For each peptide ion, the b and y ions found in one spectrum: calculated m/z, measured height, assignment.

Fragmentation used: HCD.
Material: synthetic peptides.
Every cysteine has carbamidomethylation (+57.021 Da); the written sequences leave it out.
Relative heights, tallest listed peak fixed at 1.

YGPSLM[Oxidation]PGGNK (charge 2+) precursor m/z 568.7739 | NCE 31
147.113,"0.04" "y1"
221.092,"0.09" "b2"
261.156,"0.02" "y2"
318.177,"0.02" "y3"
366.689,"0.01" "y7^2+"
375.199,"0.03" "y4"
405.177,"0.01" "b4"
458.731,"1.00" "y9^2+"
472.251,"0.59" "y5"
487.242,"0.21" "y10^2+"
518.261,"0.01" "b5"
619.287,"0.21" "y6"
665.296,"0.02" "b6"
732.371,"0.15" "y7"
819.403,"0.26" "y8"
916.456,"0.14" "y9"
973.477,"0.15" "y10"

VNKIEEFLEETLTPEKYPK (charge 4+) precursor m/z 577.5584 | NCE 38
147.113,"0.31" "y1"
214.119,"0.09" "b2"
244.166,"0.49" "y2"
268.166,"0.05" "y4^2+"
381.213,"0.37" "y6^2+"
407.229,"0.24" "y3"
431.737,"0.12" "y7^2+"
455.298,"0.08" "b4"
535.324,"0.13" "y4"
538.803,"0.10" "y9^2+"
584.340,"0.11" "b5"
603.324,"0.06" "y10^2+"
667.846,"0.10" "y11^2+"
713.383,"0.18" "b6"
724.388,"0.09" "y12^2+"
761.419,"1.00" "y6"
860.451,"0.22" "b7"
862.467,"0.42" "y7"
975.551,"0.08" "y8"
1076.599,"0.09" "y9"
1334.684,"0.08" "y11"

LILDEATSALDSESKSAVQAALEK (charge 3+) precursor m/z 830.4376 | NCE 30
147.113,"0.32" "y1"
227.175,"1.00" "b2"
276.155,"0.13" "y2"
340.259,"0.08" "b3"
389.239,"0.15" "y3"
455.286,"0.10" "b4"
460.277,"0.10" "y4"
531.314,"0.11" "y5"
566.322,"0.07" "y11^2+"
584.329,"0.06" "b5"
659.372,"0.16" "y6"
674.359,"0.09" "y13^2+"
758.441,"0.07" "y7"
788.415,"0.17" "y15^2+"
823.933,"0.10" "y16^2+"
867.449,"0.29" "y17^2+"
916.510,"0.13" "y9"
917.973,"0.50" "y18^2+"
953.492,"0.35" "y19^2+"
1018.013,"0.28" "y20^2+"
1075.527,"0.69" "y21^2+"
1131.637,"0.12" "y11"
1132.069,"0.78" "y22^2+"
1188.611,"0.11" "y23^2+"
1347.711,"0.11" "y13"
1462.738,"0.10" "y14"

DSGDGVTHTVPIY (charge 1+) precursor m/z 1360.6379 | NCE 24
392.218,"0.01" "y3"
491.286,"0.01" "y4"
531.205,"0.01" "b6"
632.252,"0.01" "b7"
729.393,"0.06" "y6"
769.311,"0.08" "b8"
830.441,"0.05" "y7"
870.359,"0.20" "b9"
929.509,"0.01" "y8"
969.427,"1.00" "b10"
986.531,"0.08" "y9"
1066.480,"0.01" "b11"
1101.557,"0.01" "y10"
1158.579,"0.02" "y11"
1179.564,"0.14" "b12"
1245.611,"0.06" "y12"

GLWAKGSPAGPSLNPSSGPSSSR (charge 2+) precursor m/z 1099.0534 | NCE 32
175.119,"0.05" "y1"
262.151,"0.03" "y2"
349.183,"0.04" "y3"
357.192,"0.58" "b3"
428.229,"0.30" "b4"
533.268,"0.06" "y5"
556.324,"0.05" "b5"
590.289,"0.10" "y6"
613.346,"0.20" "b6"
677.321,"0.11" "y7"
700.378,"0.42" "b7"
749.368,"0.07" "y16^2+"
764.353,"0.03" "y8"
861.406,"0.55" "y9"
868.468,"0.08" "b9"
885.442,"0.35" "y19^2+"
920.961,"0.19" "y20^2+"
925.489,"0.07" "b10"
975.449,"0.22" "y10"
1014.001,"0.12" "y21^2+"
1088.533,"0.05" "y11"
1222.658,"0.07" "b13"
1272.618,"0.27" "y13"
1329.639,"0.31" "y14"
1336.701,"0.15" "b14"
1400.676,"0.09" "y15"
1497.729,"1.00" "y16"
1584.761,"0.20" "y17"
1641.783,"0.64" "y18"
1769.878,"0.09" "y19"

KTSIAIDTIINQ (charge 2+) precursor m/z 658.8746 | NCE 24
147.076,"0.40" "y1"
230.150,"0.02" "b2"
261.119,"1.00" "y2"
317.182,"0.01" "b3"
374.203,"0.25" "y3"
415.735,"0.03" "b8^2+"
430.266,"0.09" "b4"
472.277,"0.08" "b9^2+"
487.287,"0.03" "y4"
501.303,"0.07" "b5"
528.819,"0.07" "b10^2+"
585.840,"0.03" "b11^2+"
588.335,"0.02" "y5"
614.387,"0.32" "b6"
703.362,"0.08" "y6"
729.414,"0.06" "b7"
816.446,"0.03" "y7"
830.462,"0.11" "b8"
887.483,"0.03" "y8"
943.546,"0.45" "b9"
1000.567,"0.01" "y9"
1056.630,"0.60" "b10"
1087.599,"0.01" "y10"
1170.673,"0.18" "b11"

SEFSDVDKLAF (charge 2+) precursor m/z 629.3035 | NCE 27
166.086,"0.93" "y1"
217.082,"1.00" "b2"
237.123,"0.34" "y2"
350.207,"0.02" "y3"
364.150,"0.19" "b3"
451.182,"0.06" "b4"
454.703,"0.03" "b8^2+"
478.302,"0.08" "y4"
511.245,"0.05" "b9^2+"
521.266,"0.14" "y9^2+"
546.764,"0.05" "b10^2+"
566.209,"0.08" "b5"
593.329,"0.26" "y5"
665.278,"0.11" "b6"
780.305,"0.11" "b7"
807.425,"0.34" "y7"
894.457,"0.66" "y8"
908.400,"0.21" "b8"
1021.484,"0.46" "b9"
1041.525,"0.56" "y9"
1092.521,"0.52" "b10"

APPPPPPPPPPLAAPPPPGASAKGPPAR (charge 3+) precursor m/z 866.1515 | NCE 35
169.097,"0.11" "b2"
175.119,"0.05" "y1"
266.150,"0.05" "b3"
363.203,"0.07" "b4"
440.262,"0.03" "y4"
456.257,"0.02" "y10^2+"
460.255,"0.05" "b5"
497.283,"0.06" "y5"
504.783,"0.29" "y11^2+"
553.309,"1.00" "y12^2+"
557.308,"0.04" "b6"
601.836,"0.66" "y13^2+"
625.378,"0.03" "y6"
650.362,"0.85" "y14^2+"
654.361,"0.04" "b7"
696.415,"0.04" "y7"
751.414,"0.02" "b8"
783.447,"0.03" "y8"
848.466,"0.02" "b9"
854.484,"0.02" "y9"
874.994,"0.03" "y19^2+"
911.506,"0.03" "y10"
923.520,"0.05" "y20^2+"
972.047,"0.07" "y21^2+"
1008.559,"0.29" "y11"
1020.573,"0.03" "y22^2+"
1069.099,"0.02" "y23^2+"
1105.611,"0.48" "y12"
1202.664,"0.49" "y13"
1299.717,"0.41" "y14"
1370.754,"0.03" "y15"
1441.791,"0.02" "y16"
1651.928,"0.01" "y18"

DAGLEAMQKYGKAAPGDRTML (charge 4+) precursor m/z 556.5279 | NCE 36
132.102,"1.00" "y1"
187.071,"0.55" "b2"
244.093,"0.27" "b3"
357.177,"0.06" "b4"
395.200,"0.50" "y7^2+"
430.718,"0.02" "y8^2+"
469.919,"0.02" "y13^3+"
512.605,"0.04" "y14^3+"
520.291,"0.10" "y4"
530.284,"0.05" "y10^2+"
558.795,"0.02" "y11^2+"
579.964,"0.07" "y16^3+"
622.978,"0.06" "y17^3+"
635.318,"0.02" "y5"
640.327,"0.05" "y12^2+"
660.673,"0.05" "y18^3+"
679.680,"0.11" "y19^3+"
692.340,"0.10" "y6"
704.374,"0.17" "y13^2+"
768.404,"0.11" "y14^2+"
789.392,"0.53" "y7"
833.924,"0.06" "y15^2+"
860.429,"0.11" "y8"
869.442,"0.14" "y16^2+"
931.467,"0.12" "y9"
933.964,"0.11" "y17^2+"
1116.583,"0.03" "y11"